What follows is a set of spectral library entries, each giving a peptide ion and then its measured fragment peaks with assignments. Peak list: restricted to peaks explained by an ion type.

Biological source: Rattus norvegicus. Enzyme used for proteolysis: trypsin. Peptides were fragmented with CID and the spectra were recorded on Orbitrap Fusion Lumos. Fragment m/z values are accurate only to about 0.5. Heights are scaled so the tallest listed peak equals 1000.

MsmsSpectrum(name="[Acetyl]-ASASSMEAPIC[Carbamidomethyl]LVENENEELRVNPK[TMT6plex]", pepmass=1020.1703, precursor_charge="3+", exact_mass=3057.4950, mz=[428.2, 473.3, 559.2, 577.2, 587.4, 686.4, 706.3, 707.3, 777.3, 778.3, 786.0, 850.7, 899.9, 956.7, 982.8, 1036.8, 1141.9, 1177.5, 1187.3, 1236.5, 1242.0, 1307.5, 1351.0], I=[51, 35, 68, 31, 42, 22, 92, 21, 86, 22, 58, 65, 29, 30, 138, 100, 1000, 752, 41, 29, 539, 182, 98], assignment=["b5-H2O", "y2", "b6-H2O", "b6", "y3", "y4", "b7", "b7 13C", "b8", "b8 13C", "y11++", "y12++", "y13++", "y14++", "y24+++", "y15++", "y17++", "y18++", "b21++", "b22++", "y19++", "y20++", "y21++"])
Estimated probability: 0.99

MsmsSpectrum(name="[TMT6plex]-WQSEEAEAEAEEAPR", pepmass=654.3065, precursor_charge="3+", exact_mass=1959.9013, mz=[272.1, 343.2, 401.2, 472.2, 473.2, 480.9, 544.2, 545.2, 581.0, 583.3, 601.3, 602.3, 636.3, 645.5, 672.3, 673.3, 680.7, 745.6, 760.3, 801.3, 802.4, 809.8, 836.5, 845.4, 889.5, 890.4, 960.5, 961.4, 1089.5, 1090.5, 1160.5, 1161.5, 1289.6, 1290.6, 1360.6, 1361.6], I=[661, 464, 66, 315, 106, 160, 55, 343, 848, 68, 477, 131, 149, 807, 379, 111, 537, 696, 45, 290, 101, 559, 78, 1000, 129, 64, 115, 67, 234, 118, 89, 61, 147, 111, 63, 63], assignment=["y2", "y3", "y7++", "y4", "y4 13C", "b6++", "b2", "b7++", "b8++", "y5-H2O", "y5", "y5 13C", "b9-H2O++", "b9++", "y6", "y6 13C", "b10++", "b11++", "b4", "y7", "y7 13C", "b12++", "b13-H2O++", "b13++", "b5", "b5 13C", "b6", "b6 13C", "b7", "b7 13C", "b8", "b8 13C", "b9", "b9 13C", "b10", "b10 13C"])
Estimated probability: 0.99

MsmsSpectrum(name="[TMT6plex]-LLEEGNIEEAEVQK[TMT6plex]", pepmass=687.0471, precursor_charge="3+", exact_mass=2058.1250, mz=[376.3, 487.3, 504.3, 505.2, 585.3, 603.4, 604.4, 628.8, 664.4, 728.8, 732.4, 778.5, 998.6, 1127.6], I=[360, 76, 692, 76, 62, 184, 57, 122, 406, 751, 94, 1000, 100, 93], assignment=["y1", "y2-NH3", "y2", "y2 13C", "b3", "y3", "y3 13C", "b9++", "b10++", "b11++", "y4", "b12++", "b7", "b8"])
Estimated probability: 0.99